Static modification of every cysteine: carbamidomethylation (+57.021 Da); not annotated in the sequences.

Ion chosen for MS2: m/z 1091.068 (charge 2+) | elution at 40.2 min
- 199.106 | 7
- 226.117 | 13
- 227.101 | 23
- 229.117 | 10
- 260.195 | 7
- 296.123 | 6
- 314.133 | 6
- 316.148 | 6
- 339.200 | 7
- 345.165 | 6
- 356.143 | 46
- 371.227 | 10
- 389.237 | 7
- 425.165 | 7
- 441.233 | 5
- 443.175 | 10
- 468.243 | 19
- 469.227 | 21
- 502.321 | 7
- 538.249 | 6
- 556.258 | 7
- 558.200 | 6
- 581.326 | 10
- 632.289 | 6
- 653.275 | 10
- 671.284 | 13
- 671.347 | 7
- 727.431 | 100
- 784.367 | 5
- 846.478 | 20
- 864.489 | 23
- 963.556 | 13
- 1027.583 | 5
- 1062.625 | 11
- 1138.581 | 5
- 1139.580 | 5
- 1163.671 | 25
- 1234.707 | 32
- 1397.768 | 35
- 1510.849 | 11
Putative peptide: IDSPEELYATVVHPQIELK 0.99
Mods: none
Matched intensity: 90%
Backbone bonds with an ion: 13 of 18
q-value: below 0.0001
From protein: Homoserine kinase (thrB, A5FGQ8)
Position in protein: 162-180
Order not fixed by the main ion series: I1-D2, P4-E6, P14-Q15, L18-K19
Peak annotations:
- 199.106 | 7 <int PE-CO>
- 226.117 | 13 <int PQ>
- 227.101 | 23 <int PE>
- 229.117 | 10 <b2>
- 260.195 | 7 <y2>
- 296.123 | 6 <int SPE-H2O>
- 314.133 | 6 <int SPE>
- 316.148 | 6 <b3>
- 339.200 | 7 <int PQI>
- 345.165 | 6 <none>
- 356.143 | 46 <int PEE>
- 371.227 | 10 <y3-H2O>
- 389.237 | 7 <y3>
- 425.165 | 7 <none>
- 441.233 | 5 <none>
- 443.175 | 10 <int SPEE>
- 468.243 | 19 <int PQIE>
- 469.227 | 21 <int PEEL>
- 502.321 | 7 <y4>
- 538.249 | 6 <none>
- 556.258 | 7 <none>
- 558.200 | 6 <none>
- 581.326 | 10 <int PQIEL>
- 632.289 | 6 <int PEELY>
- 653.275 | 10 <b6-H2O>
- 671.284 | 13 <b6>
- 671.347 | 7 <none>
- 727.431 | 100 <y6>
- 784.367 | 5 <b7>
- 846.478 | 20 <y7-H2O>
- 864.489 | 23 <y7>
- 963.556 | 13 <y8>
- 1027.583 | 5 <none>
- 1062.625 | 11 <y9>
- 1138.581 | 5 <none>
- 1139.580 | 5 <none>
- 1163.671 | 25 <y10>
- 1234.707 | 32 <y11>
- 1397.768 | 35 <y12>
- 1510.849 | 11 <y13>

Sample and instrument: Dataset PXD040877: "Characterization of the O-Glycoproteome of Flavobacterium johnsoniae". Sample source (organism): Flavobacterium johnsoniae UW101. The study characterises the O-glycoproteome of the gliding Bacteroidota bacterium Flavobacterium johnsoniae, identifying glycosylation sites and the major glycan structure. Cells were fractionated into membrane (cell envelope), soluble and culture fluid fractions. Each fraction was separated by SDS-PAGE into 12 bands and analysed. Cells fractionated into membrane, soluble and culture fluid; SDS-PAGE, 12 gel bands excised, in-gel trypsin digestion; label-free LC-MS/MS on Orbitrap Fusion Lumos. Sample conditions: strain: UW101; material: soluble fraction; extract: SDS-PAGE gel bands, trypsin digest. Proteins were digested with trypsin. What were the spectra measured on? Orbitrap Fusion Lumos.